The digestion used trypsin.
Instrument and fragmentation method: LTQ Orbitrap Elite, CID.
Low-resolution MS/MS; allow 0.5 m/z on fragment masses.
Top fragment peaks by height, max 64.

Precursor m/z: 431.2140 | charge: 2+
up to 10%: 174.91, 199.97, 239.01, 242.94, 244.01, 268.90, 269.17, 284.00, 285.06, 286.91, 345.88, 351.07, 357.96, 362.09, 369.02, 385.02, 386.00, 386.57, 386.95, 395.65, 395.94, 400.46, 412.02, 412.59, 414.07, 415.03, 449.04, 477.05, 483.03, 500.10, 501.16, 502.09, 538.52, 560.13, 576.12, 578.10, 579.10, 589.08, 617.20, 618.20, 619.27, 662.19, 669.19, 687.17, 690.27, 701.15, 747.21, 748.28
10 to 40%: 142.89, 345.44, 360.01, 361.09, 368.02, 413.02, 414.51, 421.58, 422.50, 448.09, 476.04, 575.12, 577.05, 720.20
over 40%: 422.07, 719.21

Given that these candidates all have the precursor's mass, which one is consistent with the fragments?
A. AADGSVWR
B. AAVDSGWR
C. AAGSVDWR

Result: C, AAGSVDWR. Matched b and y ions per candidate: 8 for A, 8 for B and 14 for C.

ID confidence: firm, 99%
Marked peaks:
y1 174.91
y2 361.09
y3 476.04
y4 575.12
y5 662.19
y6 719.21
y6 2+ 360.01
y7 2+ 395.65
b2 142.89
b3 199.97
b4 286.91
b5 386.00
b6 501.16
b7 687.17
y6-H2O 701.15
b4-H2O 268.90
b5-H2O 368.02
b6-H2O 483.03
b7-H2O 669.19
prec-H2O 2+ 422.07
y2 13C 362.09
b5-H2O 13C 369.02
y3 13C 477.05
b6 13C 502.09
y4 13C 576.12
y6 13C 720.20